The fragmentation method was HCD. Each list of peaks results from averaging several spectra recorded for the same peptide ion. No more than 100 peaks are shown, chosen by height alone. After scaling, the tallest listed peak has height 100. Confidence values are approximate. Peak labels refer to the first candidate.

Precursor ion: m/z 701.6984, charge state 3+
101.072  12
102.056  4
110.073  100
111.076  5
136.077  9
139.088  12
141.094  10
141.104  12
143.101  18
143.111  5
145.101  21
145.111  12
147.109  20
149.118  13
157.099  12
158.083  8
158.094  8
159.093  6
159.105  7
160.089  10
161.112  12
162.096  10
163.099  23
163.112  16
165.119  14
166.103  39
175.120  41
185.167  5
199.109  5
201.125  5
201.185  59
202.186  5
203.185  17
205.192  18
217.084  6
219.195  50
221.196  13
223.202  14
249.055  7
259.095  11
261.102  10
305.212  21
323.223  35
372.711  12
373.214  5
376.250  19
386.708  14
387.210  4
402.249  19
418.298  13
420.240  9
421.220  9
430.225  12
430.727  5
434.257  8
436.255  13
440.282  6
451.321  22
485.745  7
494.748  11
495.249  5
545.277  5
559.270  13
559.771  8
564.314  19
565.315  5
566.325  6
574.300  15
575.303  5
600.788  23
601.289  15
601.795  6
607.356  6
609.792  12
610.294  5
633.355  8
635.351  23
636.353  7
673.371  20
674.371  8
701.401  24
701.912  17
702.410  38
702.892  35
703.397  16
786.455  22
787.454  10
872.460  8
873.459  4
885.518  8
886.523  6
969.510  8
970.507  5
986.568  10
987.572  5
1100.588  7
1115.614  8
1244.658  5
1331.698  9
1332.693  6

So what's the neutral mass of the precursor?
2102.073 Da, calculated as (m/z − 1.00728) × 3.

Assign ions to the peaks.
101.07 = imm Q; 102.06 = imm E; 110.07 = imm H; 111.08 = imm H+i; 158.09 = y_1-17; 175.12 = y_1; 305.21 = cleaved tag; 386.71 = b_4(2+); 387.21 = b_4(2+)+i; 402.25 = y_3; 421.22 = b_5-18(2+); 430.23 = b_5(2+); 430.73 = b_5(2+)+i; 434.26 = y_8-18(2+); 436.26 = b_1; 485.75 = b_6-18(2+); 494.75 = b_6(2+); 495.25 = b_6(2+)+i; 559.27 = b_7(2+); 559.77 = b_7(2+)+i; 564.31 = b_2; 565.32 = b_2+i; 574.30 = y_5; 575.30 = y_5+i; 600.79 = b_8-18(2+); 601.29 = b_8-18(2+)+i; 601.80 = b_8-18(2+)+2i; 607.36 = a_3; 609.79 = b_8(2+); 610.29 = b_8(2+)+i; 635.35 = b_3; 636.35 = b_3+i; 673.37 = y_6; 674.37 = y_6+i; 786.46 = y_7; 787.45 = y_7+i; 885.52 = y_8; 886.52 = y_8+i; 986.57 = y_9; 987.57 = y_9+i; 1115.61 = y_10; 1244.66 = y_11; 1331.70 = y_12; 1332.69 = y_12+i

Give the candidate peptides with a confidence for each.
(itraq8)-MQAHSEETVIVGDNLR - very strong, 99%

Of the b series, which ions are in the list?
b1, b2, b3, b4, b5, b6, b7 and b8.

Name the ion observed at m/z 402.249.
The ion observed at m/z 402.249 is y_3. It represents the last 3 residues (NLR), charge 1+.

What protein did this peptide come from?
Ribonucleotide monophosphatase NagD (nagD, P0AF24), residues 189 to 204.

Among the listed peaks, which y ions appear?
y1, y3, y5, y6, y7, y8, y9, y10, y11 and y12.